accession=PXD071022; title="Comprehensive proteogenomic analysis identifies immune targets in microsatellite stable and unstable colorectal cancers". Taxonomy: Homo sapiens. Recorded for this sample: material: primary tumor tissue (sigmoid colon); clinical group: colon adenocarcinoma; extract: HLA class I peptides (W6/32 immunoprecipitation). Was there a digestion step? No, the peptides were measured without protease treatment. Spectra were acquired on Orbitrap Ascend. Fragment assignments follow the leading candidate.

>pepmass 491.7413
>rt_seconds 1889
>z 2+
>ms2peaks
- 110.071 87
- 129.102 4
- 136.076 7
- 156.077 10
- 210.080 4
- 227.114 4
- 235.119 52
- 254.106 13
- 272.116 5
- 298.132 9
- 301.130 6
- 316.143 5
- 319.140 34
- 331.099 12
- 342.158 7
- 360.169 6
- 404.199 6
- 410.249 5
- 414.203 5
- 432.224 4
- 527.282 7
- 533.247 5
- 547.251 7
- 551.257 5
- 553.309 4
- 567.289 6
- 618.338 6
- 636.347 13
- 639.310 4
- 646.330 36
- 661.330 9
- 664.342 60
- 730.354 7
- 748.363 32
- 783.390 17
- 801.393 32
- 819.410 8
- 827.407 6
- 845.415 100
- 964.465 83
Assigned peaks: 319.140 -> y(2)+ +HY, 432.224 -> y(3)+ +L, 661.330 -> y(6)+ +GTA, 748.363 -> y(7)+ +S, 845.415 -> y(8)+ +P, 235.119 -> b(2)+ +HP, 551.257 -> b(6)+, 664.342 -> b(7)+ +L, 801.393 -> b(8)+ +H, 301.130 -> y(2)-H2O+, 730.354 -> y(7)-H2O+, 827.407 -> y(8)-H2O+, 414.203 -> y(8)-H2O++, 533.247 -> b(6)-H2O+, 646.330 -> b(7)-H2O+, 783.390 -> b(8)-H2O+, 636.347 -> a(7)+, 527.282 -> internal-PSGTAL, 110.071 -> Imm-H, 136.076 -> Imm-Y
Peptide: HPSGTALHY
Reliability: very strong
Competing matches: none in contention
Elemental formula: C44H63N13O13 | Error: +1.2 ppm | Explained intensity: 72% | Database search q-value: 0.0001 | Precursor neutral mass: 981.468 Da | Order taken from the database: G4-A6